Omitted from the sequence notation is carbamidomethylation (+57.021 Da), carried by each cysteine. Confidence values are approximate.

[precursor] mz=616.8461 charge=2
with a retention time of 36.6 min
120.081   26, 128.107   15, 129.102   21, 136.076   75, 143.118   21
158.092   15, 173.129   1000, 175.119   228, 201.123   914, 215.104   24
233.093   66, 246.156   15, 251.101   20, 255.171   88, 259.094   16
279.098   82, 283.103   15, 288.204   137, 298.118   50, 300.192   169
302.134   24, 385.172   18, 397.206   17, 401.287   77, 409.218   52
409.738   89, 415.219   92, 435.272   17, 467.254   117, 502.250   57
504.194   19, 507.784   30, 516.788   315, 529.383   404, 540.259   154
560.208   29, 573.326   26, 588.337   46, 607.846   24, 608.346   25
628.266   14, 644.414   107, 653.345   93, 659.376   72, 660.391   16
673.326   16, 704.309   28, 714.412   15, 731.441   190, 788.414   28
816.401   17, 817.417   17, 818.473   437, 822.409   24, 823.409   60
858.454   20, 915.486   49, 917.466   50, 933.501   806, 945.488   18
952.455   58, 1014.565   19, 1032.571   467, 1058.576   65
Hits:
1. SLVN(+0.98)SSDKIIR (99%)
Modifications: deamidation on N4
Elemental formula: C52H93N15O19
Precursor mass error: +0.3 ppm
Explained intensity: 82%
Cleavages seen: 10 of 10
Source protein: CMP-N-acetylneuraminate-poly-alpha-2,8-sialyltransferase (ST8SIA4, Q92187)
Protein's organism: Homo sapiens
Measured neutral mass: 1231.678 Da
Residues the ladder does not order: none
Fragment annotation:
175.119  y1
288.204  y2
401.287  y3
529.383  y4
644.414  y5
731.441  y6
818.473  y7
409.738  y7^2+
933.501  y8
467.254  y8^2+
1032.571  y9
516.788  y9^2+
573.326  y10^2+
201.123  b2
300.192  b3
415.219  b4
502.250  b5
704.309  b7
945.488  b9
1058.576  b10
158.092  y1-NH3
714.412  y6-NH3
915.486  y8-H2O
1014.565  y9-H2O
507.784  y9-H2O^2+
397.206  b4-H2O
173.129  a2
607.846  p-H2O^2+
215.104  int. VN(+0.98)
302.134  int. VN(+0.98)S
608.346  p-H2O^2+ M+1

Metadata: In terms of species, the sample is from Homo sapiens. The peptides come from proteins digested with trypsin. The data were collected using HCD fragmentation.